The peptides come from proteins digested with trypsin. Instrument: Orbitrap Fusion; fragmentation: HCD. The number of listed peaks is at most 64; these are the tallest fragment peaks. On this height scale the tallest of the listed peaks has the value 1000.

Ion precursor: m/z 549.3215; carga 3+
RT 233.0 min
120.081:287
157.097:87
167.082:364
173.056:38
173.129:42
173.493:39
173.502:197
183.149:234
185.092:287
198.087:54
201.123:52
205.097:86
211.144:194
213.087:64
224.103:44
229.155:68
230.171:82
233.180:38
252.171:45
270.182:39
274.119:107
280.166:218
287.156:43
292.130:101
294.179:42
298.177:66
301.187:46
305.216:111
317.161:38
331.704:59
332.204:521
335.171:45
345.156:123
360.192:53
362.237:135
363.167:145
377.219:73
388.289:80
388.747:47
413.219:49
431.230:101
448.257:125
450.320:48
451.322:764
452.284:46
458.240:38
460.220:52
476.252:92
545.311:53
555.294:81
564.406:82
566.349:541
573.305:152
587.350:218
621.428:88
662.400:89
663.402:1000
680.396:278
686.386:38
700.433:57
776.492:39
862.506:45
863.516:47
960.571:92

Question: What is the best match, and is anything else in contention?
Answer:
  FGSAIPIPSLPDK(+304.21) (prob. 99%)

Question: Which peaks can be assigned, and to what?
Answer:
- Imm-F, 120.081
- int PS-CO, 157.097
- int PS-H2O, 167.082
- int SL-CO, 173.129
- int IP-CO, 183.149
- int PS, 185.092
- int SL, 201.123
- b2, 205.097
- int IP, 211.144
- int PD, 213.087
- b3-H2O, 274.119
- int IPS-H2O, 280.166
- b3, 292.130
- int IPS, 298.177
- whole tag, 305.216
- y3²⁺, 332.204
- a4, 335.171
- b4-H2O, 345.156
- b4, 363.167
- y4²⁺, 388.747
- a5, 448.257
- y1, 451.322
- y10³⁺, 452.284
- b5-H2O, 458.240
- b5, 476.252
- a6, 545.311
- b6-H2O, 555.294
- y2, 566.349
- b6, 573.305
- y3, 663.402
- b7, 686.386
- y4, 776.492
- y5, 863.516
- y6, 960.571